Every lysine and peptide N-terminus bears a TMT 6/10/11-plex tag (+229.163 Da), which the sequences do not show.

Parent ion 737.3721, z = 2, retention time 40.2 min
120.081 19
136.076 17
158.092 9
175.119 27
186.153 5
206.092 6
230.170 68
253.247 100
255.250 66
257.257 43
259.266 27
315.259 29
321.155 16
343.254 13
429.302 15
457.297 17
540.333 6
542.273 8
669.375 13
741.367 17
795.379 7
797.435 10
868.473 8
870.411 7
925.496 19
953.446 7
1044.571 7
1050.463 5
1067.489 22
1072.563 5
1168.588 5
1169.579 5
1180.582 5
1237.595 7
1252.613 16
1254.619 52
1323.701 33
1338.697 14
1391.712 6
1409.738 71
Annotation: y1 (175.12), y4 (542.27), y6 (741.37), y7 (870.41), b1 (343.25), b2 (457.30), y1-NH3 (158.09), y2-NH3 (321.16), y8-CH4SO (953.45), y9-CH4SO (1067.49), b3-CH4SO (540.33), b4-CH4SO (669.38), b5-CH4SO (797.44), b6-CH4SO (868.47), b7-CH4SO (925.50), b8-CH4SO (1072.56), a1 (315.26), a2 (429.30), imm(F) (120.08), imm(Y) (136.08), cleaved tag (230.17)
Top hit: INM[+15.9949]EQAGFYR, probability 99%
Modified residues: oxidation on M3
Chemical formula: C62[13C]4H101N16[15N]O19S
Monoisotopic mass: 1472.7285 Da
Precursor error: +0.8 ppm
Explained intensity: 42%
Bonds covered: 6 of 9
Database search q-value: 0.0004
Species: Pisum sativum

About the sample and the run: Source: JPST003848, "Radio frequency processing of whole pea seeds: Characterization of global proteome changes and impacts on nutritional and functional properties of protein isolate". The sample was sourced from Lathyrus oleraceus subsp. oleraceus. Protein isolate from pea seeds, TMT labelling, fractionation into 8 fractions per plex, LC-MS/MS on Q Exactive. Sample conditions: material: seed protein isolate. Digestion of the proteins employed trypsin. The instrument was Q Exactive.